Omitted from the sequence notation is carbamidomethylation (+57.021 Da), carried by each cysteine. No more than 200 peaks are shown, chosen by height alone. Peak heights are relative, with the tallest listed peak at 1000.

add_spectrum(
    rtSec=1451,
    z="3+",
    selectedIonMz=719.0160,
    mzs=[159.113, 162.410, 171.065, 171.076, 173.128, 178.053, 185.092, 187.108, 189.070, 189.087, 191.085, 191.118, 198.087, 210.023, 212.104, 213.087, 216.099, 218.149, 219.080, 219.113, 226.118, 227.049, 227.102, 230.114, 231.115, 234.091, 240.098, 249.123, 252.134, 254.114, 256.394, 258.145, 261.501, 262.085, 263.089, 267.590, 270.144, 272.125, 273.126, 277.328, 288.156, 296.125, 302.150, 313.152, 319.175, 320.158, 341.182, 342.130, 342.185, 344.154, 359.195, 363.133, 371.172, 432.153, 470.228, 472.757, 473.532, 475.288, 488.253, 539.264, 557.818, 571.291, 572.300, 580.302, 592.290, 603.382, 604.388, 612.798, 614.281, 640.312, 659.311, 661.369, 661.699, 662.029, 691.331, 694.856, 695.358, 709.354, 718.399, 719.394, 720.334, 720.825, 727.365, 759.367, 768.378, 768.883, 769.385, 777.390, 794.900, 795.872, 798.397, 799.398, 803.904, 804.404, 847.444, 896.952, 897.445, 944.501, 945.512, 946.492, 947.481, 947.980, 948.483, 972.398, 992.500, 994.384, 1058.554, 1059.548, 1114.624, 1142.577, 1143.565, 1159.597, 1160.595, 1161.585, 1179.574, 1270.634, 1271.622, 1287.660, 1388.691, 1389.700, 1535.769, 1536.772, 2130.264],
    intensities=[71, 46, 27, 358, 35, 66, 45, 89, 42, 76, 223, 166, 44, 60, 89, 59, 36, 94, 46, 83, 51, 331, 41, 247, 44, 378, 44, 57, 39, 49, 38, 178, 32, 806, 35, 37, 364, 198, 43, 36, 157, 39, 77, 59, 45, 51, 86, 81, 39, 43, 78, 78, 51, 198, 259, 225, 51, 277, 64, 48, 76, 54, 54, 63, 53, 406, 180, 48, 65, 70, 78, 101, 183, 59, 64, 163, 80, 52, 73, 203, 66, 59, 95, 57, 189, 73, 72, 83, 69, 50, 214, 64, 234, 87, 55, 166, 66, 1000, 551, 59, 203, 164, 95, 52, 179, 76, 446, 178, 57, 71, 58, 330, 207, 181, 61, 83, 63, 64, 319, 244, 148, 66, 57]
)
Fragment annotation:
  218.149 y2 +AK
  475.288 y5 +GSL
  603.382 y6 +K
  847.444 y8 +ED
  944.501 y9 +P
  472.757 y9++
  1058.554 y10 +N
  1159.597 y11 +T
  580.302 y11++
  1287.660 y12 +Q
  1388.691 y13 +T
  694.856 y13++
  1535.769 y14 +F
  768.378 y14++
  803.904 y15++ +A
  896.952 y17++ +SV
  947.481 y18++ +T
  262.085 b2 +TC
  363.133 b3 +T
  1142.577 y11-NH3
  571.291 y11-H2O++
  1270.634 y12-NH3
  794.900 y15-H2O++
  432.153 b4-H2O
  234.091 a2
  159.113 internal-SV-CO
  171.076 internal-TS-H2O
  187.108 internal-SV
  189.087 internal-TS
  191.118 internal-AF-CO
  198.087 internal-TN-H2O
  212.104 internal-NP
  216.099 internal-TN
  219.113 internal-AF
  227.102 internal-PE
  230.114 internal-TQ
  231.115 internal-FT-H2O
  249.123 internal-FT
  258.145 internal-SVA
  270.144 internal-TSV-H2O
  288.156 internal-TSV
  302.150 internal-AFT-H2O
  313.152 internal-TNP
  320.158 internal-AFT
  342.130 internal-PED
  344.154 internal-QTN
  359.195 internal-TSVA
  614.281 internal-PEDKGS
  263.089 b2 M+1
  604.388 y6 M+1
  695.358 y13++ M+1
  768.883 y14++ M+1
  769.385 y14++ M+2
  804.404 y15++ M+1
  897.445 y17++ M+1
  945.512 y9 M+1
  947.980 y18++ M+1
  948.483 y18++ M+2
  1160.595 y11 M+1
  1389.700 y13 M+1
  1536.772 y14 M+1
Best match: TCTSVAFTQTNPEDKGSLAK - firm
Error: -0.1 ppm | Bond coverage: 13 of 19 | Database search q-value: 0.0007 | Residues the ladder does not order: T1-C2, S4-V5, E13-D14, G16-L18, A19-K20

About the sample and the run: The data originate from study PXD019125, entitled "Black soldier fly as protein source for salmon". The analysed material came from Salmo salar. Recorded for this sample: material: skin mucus; time: 7 weeks of feeding. Digestion: trypsin. Spectra from Q Exactive, fragmentation method HCD.